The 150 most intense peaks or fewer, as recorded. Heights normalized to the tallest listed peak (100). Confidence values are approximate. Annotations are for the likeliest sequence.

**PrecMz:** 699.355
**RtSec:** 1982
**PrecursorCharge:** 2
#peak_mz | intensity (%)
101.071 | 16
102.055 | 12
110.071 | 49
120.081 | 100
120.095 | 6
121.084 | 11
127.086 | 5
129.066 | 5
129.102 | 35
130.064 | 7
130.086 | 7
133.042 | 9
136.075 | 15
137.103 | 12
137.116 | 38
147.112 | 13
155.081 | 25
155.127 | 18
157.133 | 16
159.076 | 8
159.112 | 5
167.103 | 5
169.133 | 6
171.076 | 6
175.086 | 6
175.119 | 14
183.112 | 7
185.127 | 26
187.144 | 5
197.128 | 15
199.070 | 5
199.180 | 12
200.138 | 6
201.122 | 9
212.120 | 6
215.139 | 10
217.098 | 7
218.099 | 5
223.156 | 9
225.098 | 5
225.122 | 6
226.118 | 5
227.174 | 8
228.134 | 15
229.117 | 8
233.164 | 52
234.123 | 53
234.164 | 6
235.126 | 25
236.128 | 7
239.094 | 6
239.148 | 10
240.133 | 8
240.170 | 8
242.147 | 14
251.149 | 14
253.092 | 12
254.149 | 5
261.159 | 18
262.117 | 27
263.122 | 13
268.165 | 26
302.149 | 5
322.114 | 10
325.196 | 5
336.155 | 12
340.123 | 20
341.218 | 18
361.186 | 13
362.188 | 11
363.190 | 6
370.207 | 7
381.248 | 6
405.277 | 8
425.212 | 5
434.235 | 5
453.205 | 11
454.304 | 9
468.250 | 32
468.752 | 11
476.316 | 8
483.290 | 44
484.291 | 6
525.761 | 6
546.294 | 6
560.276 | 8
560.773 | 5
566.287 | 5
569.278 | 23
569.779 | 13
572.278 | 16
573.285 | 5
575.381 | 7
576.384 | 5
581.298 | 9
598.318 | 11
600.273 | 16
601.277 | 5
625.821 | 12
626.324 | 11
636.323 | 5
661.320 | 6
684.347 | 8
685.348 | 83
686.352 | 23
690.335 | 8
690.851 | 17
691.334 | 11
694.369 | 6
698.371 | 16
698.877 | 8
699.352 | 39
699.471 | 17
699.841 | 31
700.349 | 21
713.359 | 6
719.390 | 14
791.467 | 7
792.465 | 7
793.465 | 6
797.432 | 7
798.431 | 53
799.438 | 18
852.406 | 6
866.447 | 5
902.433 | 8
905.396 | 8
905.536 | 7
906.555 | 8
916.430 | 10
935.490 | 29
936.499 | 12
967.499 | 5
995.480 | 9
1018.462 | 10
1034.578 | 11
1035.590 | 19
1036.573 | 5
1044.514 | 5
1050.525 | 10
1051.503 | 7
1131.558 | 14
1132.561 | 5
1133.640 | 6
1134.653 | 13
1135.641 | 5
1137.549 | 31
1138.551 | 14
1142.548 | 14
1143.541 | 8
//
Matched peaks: y1 185.13; y2 242.15; y3 370.21; y4 483.29; y5 598.32; y6 685.35; y7 798.43; y8 935.49; y8++ 468.25; y9 1050.53; y9++ 525.76; y10 1137.55; y10++ 569.28; y11++ 625.82; b2 261.16; b5 600.27; b6 713.36; y2-NH3 225.12; y10-H2O++ 560.28; a2 233.16; a5 572.28; prec++ 699.35; int. LS-H2O 183.11; int. LS 201.12; int. HL-CO 223.16; int. DH-CO 225.10; int. DL 229.12; int. HL 251.15; int. DH 253.09; int. SDH-H2O 322.11; int. SDH 340.12; int. LSDH 453.21; Imm-Q 101.07; Imm-H 110.07; Imm-F 120.08; Imm-F M+1 121.08; y8++ M+1 468.75; y4 M+1 484.29; y10-H2O++ M+1 560.77; y10++ M+1 569.78; a5 M+1 573.29; b5 M+1 601.28; y11++ M+1 626.32; y6 M+1 686.35; y7 M+1 799.44; y8 M+1 936.50; y10 M+1 1138.55
Sequence: FLSDHLSDLQGR[+10.0083]
P(correct): 0.99
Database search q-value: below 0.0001
From protein: BCL-6 corepressor-like protein 1 (BCORL1, Q5H9F3)
Position in protein: 1611-1622
Taxon: Homo sapiens
Measured neutral mass: 1396.695 Da
Order not fixed by the main ion series: none

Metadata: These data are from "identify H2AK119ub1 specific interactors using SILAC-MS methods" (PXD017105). The material is from Homo sapiens. Experimental condition: strain: HEK293T; material: nuclear extract pull-down; extract: mononucleosome pull-down, in-gel digest; bait: H2AK119ub1 mononucleosome and unmodified H2A mononucleosome mixed. Proteolysis: trypsin. Spectra were recorded on Q Exactive using HCD fragmentation.